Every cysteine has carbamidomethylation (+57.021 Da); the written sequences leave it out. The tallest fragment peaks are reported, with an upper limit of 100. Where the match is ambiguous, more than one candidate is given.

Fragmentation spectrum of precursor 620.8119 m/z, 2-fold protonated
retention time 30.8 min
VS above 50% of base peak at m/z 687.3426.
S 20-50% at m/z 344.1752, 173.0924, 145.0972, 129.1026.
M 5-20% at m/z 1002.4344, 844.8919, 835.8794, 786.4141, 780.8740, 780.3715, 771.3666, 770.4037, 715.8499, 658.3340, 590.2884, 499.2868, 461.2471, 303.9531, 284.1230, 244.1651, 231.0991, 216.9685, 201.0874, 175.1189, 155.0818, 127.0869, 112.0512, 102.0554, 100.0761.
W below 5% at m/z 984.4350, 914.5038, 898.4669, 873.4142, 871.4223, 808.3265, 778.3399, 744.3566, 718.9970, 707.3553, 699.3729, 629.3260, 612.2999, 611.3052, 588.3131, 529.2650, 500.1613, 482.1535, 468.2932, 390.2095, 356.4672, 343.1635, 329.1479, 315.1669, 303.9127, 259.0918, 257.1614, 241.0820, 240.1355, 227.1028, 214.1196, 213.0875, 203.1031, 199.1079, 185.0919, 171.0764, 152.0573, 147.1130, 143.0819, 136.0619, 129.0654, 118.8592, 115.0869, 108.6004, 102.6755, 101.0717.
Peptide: AAAEQAAEPSAPK [90%]
Modified residues: none
Elemental formula: C52H85N15O20
Monoisotopic mass: 1239.6095 Da
Bonds covered: 8 of 12
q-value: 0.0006
Species: Mus musculus
What each peak is: 101.0717 -> immonium Q, 102.0554 -> immonium E, 115.0869 -> a2, 129.1026 -> y1-18, 143.0819 -> b2, 147.1130 -> y1, 214.1196 -> b3, 244.1651 -> y2, 315.1669 -> a4, 343.1635 -> b4, 499.2868 -> y5, 611.3052 -> y6-17, 612.2999 -> p-17^2+, 699.3729 -> y7, 770.4037 -> y8, 898.4669 -> y9
Probably mixed in: ATEEDGSEQKVPEATNR (3+), giving 173.0924 -> b2, 175.1189 -> y1, 390.2095 -> y3, 461.2471 -> y4, 590.2884 -> y5, 687.3426 -> y6, 786.4141 -> y7, 914.5038 -> y8

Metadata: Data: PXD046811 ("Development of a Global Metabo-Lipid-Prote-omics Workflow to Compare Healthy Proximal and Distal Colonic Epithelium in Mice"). This one is from Mus musculus. The sample: genotype: wild type; health: healthy. Peptides were generated by digestion with trypsin. Run on Q Exactive HF-X, fragmented with HCD.